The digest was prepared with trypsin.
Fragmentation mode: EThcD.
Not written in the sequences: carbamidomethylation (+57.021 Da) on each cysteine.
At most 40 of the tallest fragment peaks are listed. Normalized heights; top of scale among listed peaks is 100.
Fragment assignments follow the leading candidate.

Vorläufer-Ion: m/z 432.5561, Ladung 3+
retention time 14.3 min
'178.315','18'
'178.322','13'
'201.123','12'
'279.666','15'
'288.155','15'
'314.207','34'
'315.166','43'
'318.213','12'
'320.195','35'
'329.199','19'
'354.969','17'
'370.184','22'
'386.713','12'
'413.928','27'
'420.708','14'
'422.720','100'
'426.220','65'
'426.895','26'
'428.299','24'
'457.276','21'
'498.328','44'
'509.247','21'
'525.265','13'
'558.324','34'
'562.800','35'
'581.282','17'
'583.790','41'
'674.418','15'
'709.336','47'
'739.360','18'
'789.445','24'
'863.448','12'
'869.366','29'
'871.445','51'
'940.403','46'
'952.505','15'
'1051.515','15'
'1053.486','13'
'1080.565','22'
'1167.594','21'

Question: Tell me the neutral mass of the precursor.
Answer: That works out to 1294.646 Da: (m/z − 1.00728) × 3.

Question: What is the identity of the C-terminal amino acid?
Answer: The residue is lysine (K).

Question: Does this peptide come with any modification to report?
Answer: No modification to report.

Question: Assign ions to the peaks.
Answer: {"z4": 428.299, "z8": 871.445, "c3": 426.220, "c6": 709.336, "c7": 869.366, "c8": 940.403, "c9": 1053.486, "c10^2": 583.790}

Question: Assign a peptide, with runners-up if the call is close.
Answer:
#1 HDREPGCALLK | 0.99
Likely co-fragmented peptide: KTAGVTVDYQSK (3+), giving b5 457.276, y4 525.265, b6 558.324, y6 739.360